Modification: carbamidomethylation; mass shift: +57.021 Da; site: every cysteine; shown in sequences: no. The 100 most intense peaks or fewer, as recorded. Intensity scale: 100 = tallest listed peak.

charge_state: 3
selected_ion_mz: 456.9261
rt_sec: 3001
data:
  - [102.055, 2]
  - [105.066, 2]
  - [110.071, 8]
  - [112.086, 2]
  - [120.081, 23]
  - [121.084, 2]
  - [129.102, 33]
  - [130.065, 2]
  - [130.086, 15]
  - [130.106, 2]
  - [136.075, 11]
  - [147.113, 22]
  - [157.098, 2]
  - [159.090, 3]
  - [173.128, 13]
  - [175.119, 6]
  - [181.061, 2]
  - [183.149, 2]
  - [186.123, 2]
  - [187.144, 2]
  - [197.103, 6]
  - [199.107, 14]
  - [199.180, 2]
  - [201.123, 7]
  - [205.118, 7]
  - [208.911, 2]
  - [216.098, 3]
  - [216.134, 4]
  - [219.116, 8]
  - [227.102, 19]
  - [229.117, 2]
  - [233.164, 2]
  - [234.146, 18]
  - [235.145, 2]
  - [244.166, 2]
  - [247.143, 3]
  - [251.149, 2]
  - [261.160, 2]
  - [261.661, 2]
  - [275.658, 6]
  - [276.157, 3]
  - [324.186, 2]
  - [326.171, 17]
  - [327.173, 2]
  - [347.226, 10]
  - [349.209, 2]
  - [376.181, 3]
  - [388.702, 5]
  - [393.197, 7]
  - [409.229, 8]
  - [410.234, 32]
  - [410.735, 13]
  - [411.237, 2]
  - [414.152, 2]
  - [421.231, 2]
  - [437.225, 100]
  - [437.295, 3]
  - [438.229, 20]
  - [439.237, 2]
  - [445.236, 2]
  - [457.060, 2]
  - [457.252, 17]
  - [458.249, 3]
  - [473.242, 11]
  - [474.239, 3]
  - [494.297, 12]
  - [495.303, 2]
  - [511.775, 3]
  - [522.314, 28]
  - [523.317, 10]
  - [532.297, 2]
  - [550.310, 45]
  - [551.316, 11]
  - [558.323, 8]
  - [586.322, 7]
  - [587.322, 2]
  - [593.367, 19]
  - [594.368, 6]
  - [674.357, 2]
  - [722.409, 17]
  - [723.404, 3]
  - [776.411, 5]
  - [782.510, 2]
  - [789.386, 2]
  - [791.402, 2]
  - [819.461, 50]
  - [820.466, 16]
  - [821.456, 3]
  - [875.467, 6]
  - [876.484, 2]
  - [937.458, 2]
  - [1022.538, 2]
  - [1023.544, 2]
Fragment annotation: 147.113 y1+ +K, 234.146 y2+ +S, 347.226 y3+ +L, 494.297 y4+ +F, 593.367 y5+ +V, 722.409 y6+ +E, 819.461 y7+ +P, 410.234 y7++, 437.225 b3+ +(+42.01)-RTH, 219.116 b3++, 550.310 b4+ +L, 275.658 b4++, 324.186 b5++ +P, 776.411 b6+ +E, 388.702 b6++, 875.467 b7+ +V, 1022.538 b8+ +F, 511.775 b8++, 129.102 y1-H2O+, 130.086 y1-NH3+, 216.134 y2-H2O+, 532.297 b4-H2O+, 409.229 a3+, 522.314 a4+, 173.128 int LS-CO, 199.107 int PE-CO, 201.123 int LS, 227.102 int PE, 229.117 int EV, 233.164 int FL-CO, 247.143 int VF, 251.149 int HL, 261.160 int FL, 326.171 int PEV, 473.242 int PEVF, 586.322 int PEVFL, 102.055 E immonium, 110.071 H immonium, 112.086 R-NH3 immonium, 120.081 F immonium, 121.084 F immonium isotope, 130.106 y1-H2O+ isotope, 276.157 b4++ isotope, 327.173 int PEV isotope, 410.735 y7++ isotope, 411.237 y7++ 2nd isotope, 438.229 b3+ isotope, 495.303 y4+ isotope, 523.317 a4+ isotope, 551.316 b4+ isotope, 587.322 int PEVFL isotope, 594.368 y5+ isotope, 820.466 y7+ isotope, 1023.544 b8+ isotope
Ranked matches:
  (+42.01)-RTHLPEVFLSK: 85%
  something unlisted: 15%
Calculated mass: 1367.7561 Da
Matched intensity: 84%
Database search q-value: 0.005
From protein: Vitamin D-binding protein (GC, P02774)
Position in protein: 353-363
Organism: Homo sapiens
Measured neutral mass: 1367.756 Da
Residues whose order the peaks leave open: R1-H3

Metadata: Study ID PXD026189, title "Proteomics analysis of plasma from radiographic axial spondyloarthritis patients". Sample from Homo sapiens. Sample details: material: depleted plasma; treatment: adalimumab; clinical group: axial spondyloarthritis, responder. Enzyme: trypsin. The data come from Q Exactive HF.